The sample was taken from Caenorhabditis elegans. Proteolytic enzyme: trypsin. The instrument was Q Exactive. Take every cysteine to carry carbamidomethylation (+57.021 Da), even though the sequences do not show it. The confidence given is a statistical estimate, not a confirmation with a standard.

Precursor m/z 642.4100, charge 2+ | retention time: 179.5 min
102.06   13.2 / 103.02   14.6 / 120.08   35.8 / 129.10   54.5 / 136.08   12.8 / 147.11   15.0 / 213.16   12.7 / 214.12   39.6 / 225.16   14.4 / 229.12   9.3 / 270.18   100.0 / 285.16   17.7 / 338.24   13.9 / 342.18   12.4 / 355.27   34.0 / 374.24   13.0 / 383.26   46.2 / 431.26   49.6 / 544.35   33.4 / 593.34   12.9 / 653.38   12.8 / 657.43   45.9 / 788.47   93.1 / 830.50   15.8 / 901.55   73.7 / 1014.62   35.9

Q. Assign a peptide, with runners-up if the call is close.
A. LGVLLMLLGGVAK
Match confidence: confident
Other candidates: nothing close

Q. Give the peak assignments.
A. 129.10 y1-H2O; 147.11 y1; 213.16 int VL; 214.12 int GGV; 270.18 b3; 285.16 int GGVA; 355.27 a4; 374.24 y4; 383.26 b4; 431.26 y5; 544.35 y6; 657.43 y7; 788.47 y8; 901.55 y9; 1014.62 y10

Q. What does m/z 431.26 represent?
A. m/z: 431.26 | Ion: y5 | Description: the last 5 residues (GGVAK), charge 1+

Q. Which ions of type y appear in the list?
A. y1, y4, y5, y6, y7, y8, y9 and y10.

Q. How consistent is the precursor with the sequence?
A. A theoretical m/z of 642.4096 puts the error at +0.6 ppm.